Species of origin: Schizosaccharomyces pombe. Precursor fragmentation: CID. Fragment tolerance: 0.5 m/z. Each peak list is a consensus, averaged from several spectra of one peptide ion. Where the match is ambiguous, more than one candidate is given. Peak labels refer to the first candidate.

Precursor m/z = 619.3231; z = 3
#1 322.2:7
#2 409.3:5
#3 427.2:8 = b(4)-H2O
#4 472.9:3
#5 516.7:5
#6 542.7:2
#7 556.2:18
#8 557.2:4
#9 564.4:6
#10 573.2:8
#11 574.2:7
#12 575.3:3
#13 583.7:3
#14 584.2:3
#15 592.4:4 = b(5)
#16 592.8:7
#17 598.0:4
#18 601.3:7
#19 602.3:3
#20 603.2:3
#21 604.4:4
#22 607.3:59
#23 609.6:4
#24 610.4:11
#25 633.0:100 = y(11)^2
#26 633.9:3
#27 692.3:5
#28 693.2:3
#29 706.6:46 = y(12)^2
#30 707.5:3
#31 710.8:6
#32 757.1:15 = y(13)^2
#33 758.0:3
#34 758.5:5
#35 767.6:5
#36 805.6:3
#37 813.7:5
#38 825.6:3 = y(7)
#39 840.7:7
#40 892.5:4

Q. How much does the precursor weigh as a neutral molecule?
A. (m/z − 1.00728) × 3 = 1854.947 Da.

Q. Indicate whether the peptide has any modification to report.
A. The answer is no.

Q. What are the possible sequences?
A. ETLTFPNDIHLSIEAR (0.99)